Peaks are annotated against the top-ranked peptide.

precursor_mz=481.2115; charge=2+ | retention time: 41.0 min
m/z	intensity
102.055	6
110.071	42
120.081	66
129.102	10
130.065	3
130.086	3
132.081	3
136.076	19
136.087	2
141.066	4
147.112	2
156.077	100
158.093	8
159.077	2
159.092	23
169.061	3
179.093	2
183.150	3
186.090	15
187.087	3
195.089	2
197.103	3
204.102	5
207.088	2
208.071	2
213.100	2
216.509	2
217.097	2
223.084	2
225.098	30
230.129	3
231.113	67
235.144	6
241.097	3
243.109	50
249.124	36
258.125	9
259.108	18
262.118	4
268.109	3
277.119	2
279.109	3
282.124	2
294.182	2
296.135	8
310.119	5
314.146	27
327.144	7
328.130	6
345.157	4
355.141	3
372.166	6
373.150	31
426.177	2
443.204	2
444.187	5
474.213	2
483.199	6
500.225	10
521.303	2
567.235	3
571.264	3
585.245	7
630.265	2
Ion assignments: {"y1": 156.077, "y2": 243.109, "y3": 314.146, "y4": 500.225, "y5": 571.264, "b2": 277.119, "y2-H2O": 225.098, "y3-H2O": 296.135, "b2-H2O": 259.108, "b3-H2O": 373.150, "b4-H2O": 444.187, "b5-H2O": 630.265, "a1": 102.055, "a2": 249.124, "int(AS-H2O)": 141.066, "int(AS)": 159.077, "int(AW-CO)": 230.129, "int(AW)": 258.125, "int(FN)": 262.118, "int(WAS-H2O)": 327.144, "int(WAS)": 345.157, "int(NAW)": 372.166, "int(NAWA)": 443.204, "Imm-H": 110.071, "Imm-F": 120.081, "Imm-W": 159.092}
Suggested sequence: EFNAWASH (0.99)
PTMs: none; Mass error: -0.6 ppm; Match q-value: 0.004; Source protein: GMP synthase [glutamine-hydrolyzing] subunit A (guaAA, Q58970); Position in protein: 118-125; Protein's organism: Methanocaldococcus jannaschii; Cleavage: one end was not made by the enzyme

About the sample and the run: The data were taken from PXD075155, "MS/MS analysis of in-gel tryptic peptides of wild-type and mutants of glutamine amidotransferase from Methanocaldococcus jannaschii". This sample is of Methanocaldococcus jannaschii origin. The enzyme used for digestion was trypsin. Measurements were performed with Q Exactive HF as the instrument.